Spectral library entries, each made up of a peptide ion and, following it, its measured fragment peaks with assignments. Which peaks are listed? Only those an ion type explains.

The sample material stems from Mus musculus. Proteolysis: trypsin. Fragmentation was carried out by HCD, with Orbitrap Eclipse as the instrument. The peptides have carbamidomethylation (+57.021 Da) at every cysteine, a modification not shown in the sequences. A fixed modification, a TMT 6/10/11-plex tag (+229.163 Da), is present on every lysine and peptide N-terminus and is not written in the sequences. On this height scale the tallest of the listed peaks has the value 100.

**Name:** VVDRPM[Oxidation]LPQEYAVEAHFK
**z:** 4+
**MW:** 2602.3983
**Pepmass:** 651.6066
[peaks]
mass=110.071; height=63; ann=immonium H / mass=120.081; height=5; ann=immonium F / mass=136.076; height=33; ann=immonium Y / mass=143.118; height=3; ann=int(AV-CO)
mass=171.113; height=2; ann=int(AV) / mass=181.108; height=5; ann=int(AH-CO) / mass=201.123; height=2; ann=int(VE-CO) / mass=209.103; height=11; ann=int(AH)
mass=226.118; height=7; ann=int(PQ) / mass=229.118; height=3; ann=int(VE) / mass=230.170; height=43; ann=cleaved tag / mass=235.107; height=2; ann=int(YA)
mass=257.139; height=5; ann=int(HF-CO) / mass=285.134; height=6; ann=int(HF) / mass=301.243; height=7; ann=a_1 / mass=320.136; height=3; ann=int(EAH-H2O)
mass=329.238; height=13; ann=b_1 / mass=330.705; height=25; ann=y_3 2+ / mass=338.146; height=3; ann=int(EAH) / mass=350.221; height=2; ann=b_4 2+
mass=355.161; height=9; ann=int(PQE) / mass=366.223; height=4; ann=y_4 2+ / mass=376.276; height=62; ann=y_1 / mass=390.234; height=3; ann=b_5-NH3 2+
mass=400.312; height=2; ann=a_2 / mass=428.307; height=5; ann=b_2 / mass=472.265; height=4; ann=b_6 2+ / mass=518.224; height=2; ann=int(PQEY)
mass=523.344; height=100; ann=y_2 / mass=528.807; height=11; ann=b_7 2+ / mass=543.334; height=13; ann=b_3 / mass=589.261; height=2; ann=int(PQEYA)
mass=641.362; height=12; ann=b_9 2+ / mass=660.400; height=29; ann=y_3 / mass=682.408; height=8; ann=b_4-NH3 / mass=705.884; height=36; ann=b_10 2+
mass=731.439; height=15; ann=y_4 / mass=774.406; height=3; ann=y_11 2+ / mass=787.415; height=21; ann=b_11 2+ / mass=822.933; height=24; ann=b_12 2+
mass=842.471; height=4; ann=y_5-H2O / mass=860.482; height=11; ann=y_5 / mass=872.469; height=5; ann=b_13 2+ / mass=872.969; height=7; ann=b_13 2+ 13C
mass=936.989; height=5; ann=b_14 2+ / mass=937.490; height=6; ann=b_14 2+ 13C / mass=959.550; height=4; ann=y_6 / mass=992.608; height=3; ann=b_7-CH4SO
mass=1030.587; height=3; ann=y_7 / mass=1039.580; height=2; ann=b_7-NH3 / mass=1346.759; height=3; ann=b_10-CH4SO
$$$$
Certainty: 0.99